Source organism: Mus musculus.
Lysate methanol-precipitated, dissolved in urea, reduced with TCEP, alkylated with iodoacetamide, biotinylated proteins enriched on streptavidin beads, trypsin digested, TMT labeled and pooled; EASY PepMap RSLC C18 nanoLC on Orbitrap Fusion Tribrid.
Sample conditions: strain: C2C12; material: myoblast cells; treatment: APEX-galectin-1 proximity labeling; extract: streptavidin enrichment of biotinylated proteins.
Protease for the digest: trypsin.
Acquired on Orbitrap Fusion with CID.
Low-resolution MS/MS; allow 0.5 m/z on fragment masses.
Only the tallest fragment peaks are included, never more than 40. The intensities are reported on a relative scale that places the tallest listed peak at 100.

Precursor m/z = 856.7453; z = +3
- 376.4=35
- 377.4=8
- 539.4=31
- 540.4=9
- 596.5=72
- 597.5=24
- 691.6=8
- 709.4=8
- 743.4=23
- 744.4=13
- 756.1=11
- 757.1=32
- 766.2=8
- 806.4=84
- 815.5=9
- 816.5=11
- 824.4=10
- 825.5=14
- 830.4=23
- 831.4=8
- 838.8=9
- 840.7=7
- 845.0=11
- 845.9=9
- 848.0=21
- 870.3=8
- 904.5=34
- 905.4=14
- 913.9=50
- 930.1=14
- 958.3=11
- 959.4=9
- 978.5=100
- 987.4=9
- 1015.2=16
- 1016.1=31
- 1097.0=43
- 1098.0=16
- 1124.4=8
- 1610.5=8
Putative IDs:
1) (+42.01)-M(+15.99)K(+229.16)DDFAEEEEVQSFGYK(+229.16) (prob. 99%)
Modifications: acetylation on the N-terminus, oxidation on M1, a TMT 6/10/11-plex tag on K2 and a TMT 6/10/11-plex tag on K17
Chemical formula: C108[13C]8H172N22[15N]2O39S
Theoretical neutral mass: 2567.2143 Da
Error: -0.1 ppm
Bond coverage: 9 of 16
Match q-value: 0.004
Fragment assignments:
| m/z | ion |
|---|---|
| 376.4 | y1 |
| 377.4 | y1 iso1 |
| 539.4 | y2 |
| 540.4 | y2 iso1 |
| 596.5 | y3 |
| 597.5 | y3 iso1 |
| 691.6 | b9^2 |
| 743.4 | y4 |
| 744.4 | y4 iso1 |
| 756.1 | b10^2 |
| 830.4 | y5 |
| 831.4 | y5 iso1 |
| 870.3 | b12^2 |
| 904.5 | b13-18^2 |
| 913.9 | b13^2 |
| 958.3 | y6 |
| 987.4 | b14^2 |
| 1015.2 | b15^2 |
| 1097.0 | b16^2 |
| 1124.4 | b7 |
| 1610.5 | b11 |